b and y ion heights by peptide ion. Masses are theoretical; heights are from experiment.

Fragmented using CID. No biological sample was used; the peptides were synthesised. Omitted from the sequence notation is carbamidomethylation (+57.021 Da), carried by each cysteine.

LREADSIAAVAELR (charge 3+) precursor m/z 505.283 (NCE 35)
175.119: 3 (y(1)),
270.192: 2 (b(2)),
288.203: 9 (y(2)),
294.179: 10 (y(5)^2),
329.698: 8 (y(6)^2),
365.216: 19 (y(7)^2),
393.211: 12 (b(7)^2),
417.246: 40 (y(3)),
421.758: 1 (y(8)^2),
428.730: 31 (b(8)^2),
464.248: 65 (b(9)^2),
465.274: 3 (y(9)^2),
470.272: 5 (b(4)),
488.283: 100 (y(4)),
513.783: 14 (b(10)^2),
549.301: 49 (b(11)^2),
585.299: 4 (b(5)),
587.351: 43 (y(5)),
613.822: 12 (b(12)^2),
658.388: 29 (y(6)),
670.364: 15 (b(13)^2),
672.331: 7 (b(6)),
729.425: 13 (y(7)),
785.415: 15 (b(7)),
856.452: 9 (b(8)),
927.489: 12 (b(9))

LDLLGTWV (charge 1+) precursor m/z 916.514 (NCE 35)
342.202: 3 (b(3)),
405.213: 1 (y(3)),
455.286: 4 (b(4)),
462.235: 2 (y(4)),
512.308: 4 (b(5)),
575.319: 7 (y(5)),
613.356: 21 (b(6)),
688.403: 35 (y(6)),
799.435: 100 (b(7)),
803.430: 1 (y(7))

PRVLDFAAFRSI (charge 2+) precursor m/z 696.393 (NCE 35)
254.161: 4 (b(2)),
375.235: 1 (y(3)),
466.314: 3 (b(4)),
509.279: 3 (b(9)^2),
522.303: 2 (y(4)),
581.341: 91 (b(5)),
587.330: 19 (b(10)^2),
593.341: 5 (y(5)),
630.846: 12 (b(11)^2),
647.867: 2 (y(11)^2),
664.378: 6 (y(6)),
728.409: 2 (b(6)),
799.446: 5 (b(7)),
811.446: 100 (y(7)),
870.483: 7 (b(8)),
926.473: 6 (y(8)),
1017.552: 5 (b(9)),
1039.557: 6 (y(9)),
1138.625: 11 (y(10))

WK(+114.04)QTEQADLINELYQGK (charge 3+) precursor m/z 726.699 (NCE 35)
204.134: 2 (y(2)),
332.193: 18 (y(3)),
394.190: 1 (b(5)^2),
426.217: 6 (y(7)^2),
429.224: 10 (b(2)),
458.220: 4 (b(6)^2),
482.759: 6 (y(8)^2),
493.738: 8 (b(7)^2),
495.256: 100 (y(4)),
539.301: 8 (y(9)^2),
551.252: 19 (b(8)^2),
557.283: 13 (b(3)),
596.814: 5 (y(10)^2),
607.794: 48 (b(9)^2),
608.340: 63 (y(5)),
632.333: 5 (y(11)^2),
658.331: 6 (b(4)),
664.336: 88 (b(10)^2),
696.362: 9 (y(12)^2),
737.383: 22 (y(6)),
785.878: 34 (b(12)^2),
787.373: 16 (b(5)),
811.407: 4 (y(14)^2),
842.420: 60 (b(13)^2),
851.426: 95 (y(7)),
875.436: 6 (y(15)^2),
915.432: 29 (b(6)),
923.952: 30 (b(14)^2),
964.510: 37 (y(8)),
986.469: 6 (b(7)),
987.981: 36 (b(15)^2),
996.505: 2 (y(16)^2),
1016.492: 15 (b(16)^2),
1077.594: 6 (y(9)),
1101.496: 8 (b(8)),
1192.621: 7 (y(10)),
1214.580: 9 (b(9)),
1263.658: 2 (y(11)),
1327.664: 5 (b(10))

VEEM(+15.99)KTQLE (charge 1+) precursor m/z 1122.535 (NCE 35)
505.196: 8 (b(4)),
618.346: 9 (y(5)),
633.291: 14 (b(5)),
734.339: 18 (b(6)),
765.381: 10 (y(6)),
862.398: 41 (b(7)),
894.424: 19 (y(7)),
975.482: 100 (b(8)),
1023.466: 3 (y(8))

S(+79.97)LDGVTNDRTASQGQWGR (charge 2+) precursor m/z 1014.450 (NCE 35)
573.792: 16 (y(10)^2),
603.300: 1 (y(5)),
631.305: 1 (y(11)^2),
688.327: 1 (y(12)^2),
731.358: 1 (y(6)),
738.851: 6 (y(13)^2),
788.385: 1 (y(14)^2),
816.896: 100 (y(15)^2),
818.390: 4 (y(7)),
874.409: 10 (y(16)^2),
889.427: 1 (y(8)),
927.394: 1 (b(17)^2),
930.951: 24 (y(17)^2),
990.475: 2 (y(9)),
1146.576: 4 (y(10))

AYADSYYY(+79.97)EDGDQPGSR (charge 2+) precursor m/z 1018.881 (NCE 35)
319.172: 3 (y(3)),
416.225: 99 (y(4)),
421.172: 8 (b(4)),
480.704: 3 (y(9)^2),
508.204: 6 (b(5)),
544.284: 49 (y(5)),
602.219: 4 (y(10)^2),
659.311: 11 (y(6)),
671.267: 13 (b(6)),
683.751: 4 (y(11)^2),
716.332: 45 (y(7)),
765.283: 6 (y(12)^2),
831.359: 62 (y(8)),
834.330: 25 (b(7)),
866.312: 7 (y(14)^2),
901.831: 30 (y(15)^2),
960.402: 83 (y(9)),
983.362: 16 (y(16)^2),
1077.360: 23 (b(8)),
1203.431: 83 (y(10)),
1206.403: 23 (b(9)),
1321.430: 20 (b(10)),
1366.495: 100 (y(11)),
1378.451: 5 (b(11)),
1493.478: 42 (b(12)),
1529.558: 33 (y(12)),
1616.590: 26 (y(13)),
1621.537: 92 (b(13)),
1731.617: 8 (y(14)),
1775.611: 3 (b(15)),
1862.643: 2 (b(16))

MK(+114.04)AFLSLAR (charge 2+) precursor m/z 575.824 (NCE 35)
175.119: 3 (y(1)),
246.156: 4 (y(2)),
359.240: 6 (y(3)),
374.186: 28 (b(2)),
389.235: 3 (y(7)^2),
445.223: 20 (b(3)),
446.272: 29 (y(4)),
453.249: 2 (b(7)^2),
488.768: 3 (b(8)^2),
510.303: 17 (y(8)^2),
559.356: 26 (y(5)),
592.291: 7 (b(4)),
705.375: 13 (b(5)),
706.425: 41 (y(6)),
777.462: 100 (y(7)),
792.407: 4 (b(6)),
905.491: 4 (b(7)),
976.528: 4 (b(8)),
1019.600: 2 (y(8))

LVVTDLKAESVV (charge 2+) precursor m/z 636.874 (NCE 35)
213.160: 16 (b(2)),
217.155: 5 (y(2)),
304.187: 8 (y(3)),
312.228: 14 (b(3)),
373.226: 11 (y(7)^2),
385.245: 3 (b(7)^2),
413.276: 8 (b(4)),
430.740: 9 (y(8)^2),
433.229: 5 (y(4)),
481.264: 5 (y(9)^2),
485.284: 4 (b(9)^2),
504.266: 12 (y(5)),
528.303: 41 (b(5)),
530.798: 12 (y(10)^2),
578.335: 100 (b(11)^2),
580.332: 25 (y(11)^2),
641.387: 18 (b(6)),
745.445: 17 (y(7)),
769.482: 8 (b(7)),
840.519: 8 (b(8)),
860.472: 13 (y(8)),
961.520: 32 (y(9)),
969.562: 46 (b(9)),
1056.594: 24 (b(10)),
1060.589: 45 (y(10)),
1155.662: 17 (b(11))

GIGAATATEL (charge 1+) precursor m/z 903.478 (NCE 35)
370.208: 2 (b(5)),
471.256: 6 (b(6)),
534.277: 14 (y(5)),
542.293: 18 (b(7)),
605.314: 5 (y(6)),
643.341: 29 (b(8)),
676.351: 3 (y(7)),
733.373: 18 (y(8)),
772.384: 100 (b(9)),
846.457: 5 (y(9))

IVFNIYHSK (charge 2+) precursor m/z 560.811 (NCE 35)
213.160: 20 (b(2)),
234.145: 7 (y(2)),
360.228: 4 (b(3)),
371.204: 9 (y(3)),
381.201: 1 (y(6)^2),
454.735: 70 (y(7)^2),
474.271: 8 (b(4)),
487.758: 2 (b(8)^2),
504.269: 22 (y(8)^2),
534.267: 33 (y(4)),
587.355: 7 (b(5)),
647.351: 13 (y(5)),
750.419: 3 (b(6)),
761.394: 23 (y(6)),
887.477: 10 (b(7)),
908.462: 100 (y(7)),
974.509: 3 (b(8)),
1007.531: 4 (y(8))

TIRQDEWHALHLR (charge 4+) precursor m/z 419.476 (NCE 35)
175.119: 3 (y(1)),
213.135: 2 (y(3)^2),
215.139: 4 (b(2)),
249.486: 2 (y(6)^3),
250.153: 2 (b(4)^2),
269.677: 2 (y(4)^2),
288.203: 5 (y(2)),
305.195: 3 (y(5)^2),
307.666: 2 (b(5)^2),
311.512: 9 (y(7)^3),
354.526: 5 (y(8)^3),
356.174: 1 (b(8)^3),
372.188: 3 (b(6)^2),
373.725: 19 (y(6)^2),
379.853: 1 (b(9)^3),
392.868: 1 (y(9)^3),
425.262: 4 (y(3)),
463.234: 2 (b(11)^3),
465.227: 1 (b(7)^2),
466.764: 23 (y(7)^2),
487.588: 100 (y(11)^3),
499.299: 1 (b(4)),
500.928: 1 (b(12)^3),
525.283: 28 (y(12)^3),
531.286: 5 (y(8)^2),
533.757: 4 (b(8)^2),
538.346: 4 (y(4)),
569.275: 3 (b(9)^2),
588.799: 4 (y(9)^2),
609.383: 6 (y(5)),
614.326: 5 (b(5)),
625.817: 2 (b(10)^2),
743.368: 4 (b(6))

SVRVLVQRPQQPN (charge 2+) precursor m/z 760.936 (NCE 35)
230.114: 7 (y(2)),
343.209: 21 (b(3)),
358.172: 14 (y(3)),
391.748: 2 (b(7)^2),
434.225: 1 (y(7)^2),
442.277: 3 (b(4)),
469.798: 17 (b(8)^2),
483.759: 12 (y(8)^2),
540.301: 10 (y(9)^2),
555.361: 11 (b(5)),
582.354: 29 (b(10)^2),
583.283: 37 (y(5)),
589.836: 8 (y(10)^2),
646.383: 55 (b(11)^2),
654.430: 34 (b(6)),
667.886: 17 (y(11)^2),
694.910: 83 (b(12)^2),
717.420: 43 (y(12)^2),
739.385: 100 (y(6)),
782.488: 31 (b(7)),
867.443: 17 (y(7)),
938.589: 45 (b(8)),
966.512: 20 (y(8)),
1035.642: 9 (b(9)),
1079.596: 30 (y(9)),
1163.701: 3 (b(10)),
1178.664: 33 (y(10)),
1291.759: 5 (b(11)),
1334.765: 2 (y(11)),
1388.812: 4 (b(12))

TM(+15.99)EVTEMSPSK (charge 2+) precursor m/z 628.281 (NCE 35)
234.145: 3 (y(2)),
249.090: 21 (b(2)),
331.198: 26 (y(3)),
378.133: 21 (b(3)),
418.230: 38 (y(4)),
477.201: 35 (b(4)),
549.270: 24 (y(5)),
578.249: 18 (b(5)),
678.313: 20 (y(6)),
707.292: 7 (b(6)),
779.360: 92 (y(7)),
838.332: 14 (b(7)),
878.429: 36 (y(8)),
925.364: 11 (b(8)),
1007.471: 100 (y(9)),
1022.417: 1 (b(9)),
1109.449: 3 (b(10)),
1154.507: 2 (y(10))